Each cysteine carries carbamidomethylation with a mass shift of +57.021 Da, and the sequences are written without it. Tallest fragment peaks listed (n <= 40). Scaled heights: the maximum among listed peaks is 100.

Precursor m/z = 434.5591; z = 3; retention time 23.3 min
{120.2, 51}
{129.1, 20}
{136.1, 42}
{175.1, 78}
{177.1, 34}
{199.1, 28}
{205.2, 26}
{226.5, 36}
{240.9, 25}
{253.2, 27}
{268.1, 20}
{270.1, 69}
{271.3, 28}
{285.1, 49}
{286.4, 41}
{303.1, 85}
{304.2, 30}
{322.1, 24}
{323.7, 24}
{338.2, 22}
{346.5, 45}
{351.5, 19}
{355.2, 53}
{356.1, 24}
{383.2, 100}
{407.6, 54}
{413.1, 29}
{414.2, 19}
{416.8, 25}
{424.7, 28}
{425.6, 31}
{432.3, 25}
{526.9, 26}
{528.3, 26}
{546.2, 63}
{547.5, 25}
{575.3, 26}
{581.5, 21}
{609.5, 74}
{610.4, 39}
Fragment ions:
- 175.1: y1 +R
- 303.1: y2 +Q
- 432.3: y3 +E
- 546.2: y4 +N
- 270.1: b2 +LR
- 383.2: b3 +I
- 240.9: b4(2+) +P
- 285.1: y2-H2O
- 338.2: y5-H2O(2+)
- 253.2: b2-NH3
- 355.2: a3
Sequence: LRIPEM[Oxidation]NEQR, 99%
Chemical formula: C53H92N18O18S
Calculated mass: 1300.6558 Da
Precursor error: -0.2 ppm
Intensity explained: 39%
Backbone bonds with an ion: 7 of 9
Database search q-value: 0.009
Protein: Ribosome-recycling factor (frr, A9W4H6)
Protein positions: 102-111
Taxon: Methylorubrum extorquens
Precursor neutral mass: 1300.655 Da

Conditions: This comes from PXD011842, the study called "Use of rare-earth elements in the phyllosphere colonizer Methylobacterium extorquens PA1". Origin (species): Methylorubrum extorquens PA1. Proteolysis was carried out with trypsin. Fragmentation: HCD; instrument: Orbitrap Fusion. The fragment scans are low resolution (about ±0.5 m/z).